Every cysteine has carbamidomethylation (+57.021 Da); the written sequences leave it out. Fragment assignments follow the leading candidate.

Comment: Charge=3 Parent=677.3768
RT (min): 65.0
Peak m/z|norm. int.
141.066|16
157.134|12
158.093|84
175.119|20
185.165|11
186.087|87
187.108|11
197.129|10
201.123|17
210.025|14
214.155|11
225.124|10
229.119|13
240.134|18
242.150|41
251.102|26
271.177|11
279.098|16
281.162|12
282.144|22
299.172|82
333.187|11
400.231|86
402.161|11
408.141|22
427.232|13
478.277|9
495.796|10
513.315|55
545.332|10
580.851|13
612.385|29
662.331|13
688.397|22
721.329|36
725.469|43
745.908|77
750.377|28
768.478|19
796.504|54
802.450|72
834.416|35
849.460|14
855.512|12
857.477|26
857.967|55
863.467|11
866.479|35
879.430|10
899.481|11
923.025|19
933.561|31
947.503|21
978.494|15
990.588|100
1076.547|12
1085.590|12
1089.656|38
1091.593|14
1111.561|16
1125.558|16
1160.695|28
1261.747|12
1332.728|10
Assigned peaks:
m/z 158.093: a2
m/z 175.119: y1
m/z 186.087: b2
m/z 201.123: internal IN[+0.9840]-CO
m/z 214.155: internal LQ-CO
m/z 229.119: internal IN[+0.9840]
m/z 242.150: internal LQ
m/z 271.177: a3
m/z 281.162: b3-H2O
m/z 282.144: b3-NH3
m/z 299.172: b3
m/z 400.231: y4
m/z 402.161: internal N[+0.9840]NTA
m/z 427.232: b4
m/z 495.796: y10++
m/z 513.315: y5
m/z 545.332: y11++
m/z 580.851: y12++
m/z 612.385: y6
m/z 688.397: y14++
m/z 725.469: y7
m/z 745.908: y15++
m/z 796.504: y8
m/z 802.450: y16++
m/z 857.477: y17-H2O++
m/z 857.967: y17-NH3++
m/z 866.479: y17++
m/z 923.025: y18++
m/z 933.561: y9
m/z 990.588: y10
m/z 1089.656: y11
m/z 1160.695: y12
m/z 1261.747: y13
Best hit: NALQIN[+0.9840]NTAVGHALVLPAGR
Reliability: 95%
Close rivals: NALQINN[+0.9840]TAVGHALVLPAGR - 5%
The site of the modification is ambiguous.
Formula: C88H148N28O27
Calculated monoisotopic mass: 2029.1069 Da
Error: +0.8 ppm
Cleavages seen: 16 of 19
Stretches of unproven order: N1-A2, P17-G19

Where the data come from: The biological source of the sample is Homo sapiens. Fragmentation technique: HCD.